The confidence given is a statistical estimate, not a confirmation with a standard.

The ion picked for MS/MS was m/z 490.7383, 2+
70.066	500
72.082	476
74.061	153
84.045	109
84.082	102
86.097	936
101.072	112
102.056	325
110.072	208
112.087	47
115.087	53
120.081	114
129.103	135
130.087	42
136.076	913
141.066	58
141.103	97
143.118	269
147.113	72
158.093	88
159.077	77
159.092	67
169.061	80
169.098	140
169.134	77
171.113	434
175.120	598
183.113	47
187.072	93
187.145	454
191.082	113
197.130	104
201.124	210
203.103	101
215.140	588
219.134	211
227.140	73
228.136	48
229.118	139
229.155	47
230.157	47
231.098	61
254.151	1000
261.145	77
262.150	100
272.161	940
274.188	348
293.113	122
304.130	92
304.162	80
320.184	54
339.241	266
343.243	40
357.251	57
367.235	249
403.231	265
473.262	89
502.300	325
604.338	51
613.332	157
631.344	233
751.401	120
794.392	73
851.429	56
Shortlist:
  EGYEVEVR (99%)
Modifications: none
Formula: C42H65N11O16
Precursor mass error: +1.0 ppm
Share of listed intensity explained: 31%
Backbone bonds with an ion: 7 of 7
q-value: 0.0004
From protein: Sensory transduction protein regX3 (regX2, A0ABY3Z6H5)
Location: 24-31
Species: Streptomyces rimosus
Measured neutral mass: 979.462 Da
Order taken from the database: none
Identified fragments:
mz,ion
175.120,y1
274.188,y2
403.231,y3
502.300,y4
631.344,y5
851.429,y7
187.072,b2
158.093,y1-NH3
613.332,y5-H2O
169.061,b2-H2O
102.056,a1
159.077,a2
72.082,Imm-V
84.045,Imm-E-H2O
112.087,Imm-R-NH3
136.076,Imm-Y

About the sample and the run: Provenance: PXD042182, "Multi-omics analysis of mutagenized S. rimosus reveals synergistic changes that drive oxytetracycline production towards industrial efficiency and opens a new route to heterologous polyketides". Species of origin: Streptomyces rimosus subsp. rimosus. Conditions of this sample: material: cells. Proteolytic enzyme: trypsin. Instrument = Q Exactive HF. The peak lists were processed by MaxQuant, which moves fragments of known charge to their 1+ m/z.